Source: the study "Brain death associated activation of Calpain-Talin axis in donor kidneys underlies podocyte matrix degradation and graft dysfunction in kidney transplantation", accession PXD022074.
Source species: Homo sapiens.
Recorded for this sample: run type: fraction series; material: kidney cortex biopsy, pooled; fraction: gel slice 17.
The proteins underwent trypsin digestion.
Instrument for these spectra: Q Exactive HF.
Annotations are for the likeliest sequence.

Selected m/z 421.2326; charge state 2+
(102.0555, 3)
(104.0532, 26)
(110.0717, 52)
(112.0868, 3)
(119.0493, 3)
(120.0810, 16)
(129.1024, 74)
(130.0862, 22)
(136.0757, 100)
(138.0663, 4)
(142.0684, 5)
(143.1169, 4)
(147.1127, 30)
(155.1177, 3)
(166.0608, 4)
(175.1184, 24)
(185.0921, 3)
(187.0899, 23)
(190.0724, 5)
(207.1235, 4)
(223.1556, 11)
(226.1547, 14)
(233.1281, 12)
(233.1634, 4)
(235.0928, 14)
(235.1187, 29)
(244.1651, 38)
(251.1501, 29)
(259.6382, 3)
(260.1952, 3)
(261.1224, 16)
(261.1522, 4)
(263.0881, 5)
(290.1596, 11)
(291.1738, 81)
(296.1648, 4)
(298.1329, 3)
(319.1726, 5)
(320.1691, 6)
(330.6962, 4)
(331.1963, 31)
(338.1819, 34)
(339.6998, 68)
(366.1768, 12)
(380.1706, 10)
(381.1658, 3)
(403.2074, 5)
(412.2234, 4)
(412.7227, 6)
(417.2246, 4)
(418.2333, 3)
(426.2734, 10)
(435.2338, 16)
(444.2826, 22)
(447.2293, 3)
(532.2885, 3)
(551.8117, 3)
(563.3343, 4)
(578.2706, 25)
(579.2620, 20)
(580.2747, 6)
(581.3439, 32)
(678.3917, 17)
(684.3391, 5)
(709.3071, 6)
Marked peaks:
- 147.1127: y1+
- 244.1651: y2+
- 331.1963: y3+
- 444.2826: y4+
- 581.3439: y5+
- 291.1738: y5++
- 678.3917: y6+
- 339.6998: y6++
- 261.1224: b2+
- 129.1024: y1-H2O+
- 130.0862: y1-NH3+
- 226.1547: y2-H2O+
- 426.2734: y4-H2O+
- 563.3343: y5-H2O+
- 330.6962: y6-H2O++
- 380.1706: b3-H2O+
- 233.1281: a2+
- 412.2234: prec-H2O++
- 412.7227: prec-NH3++
- 185.0921: internal-SP
- 207.1235: internal-PH-CO
- 223.1556: internal-HL-CO
- 235.1187: internal-PH
- 251.1501: internal-HL
- 320.1691: internal-HLS-H2O
- 338.1819: internal-HLS
- 435.2338: internal-PHLS
- 532.2885: internal-PHLSP
- 110.0717: H immonium
- 136.0757: Y immonium
First choice: YPHLSPK
Confidence in the match: near certain
Elemental formula: C40H60N10O10
Mass error: +1.5 ppm
Explained intensity: 74%
Bonds covered: 6 of 6
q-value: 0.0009
Protein match: Chloride intracellular channel protein 2 (CLIC2, O15247)
Location: 99-105
Measured neutral mass: 840.451 Da
Residues whose order the peaks leave open: none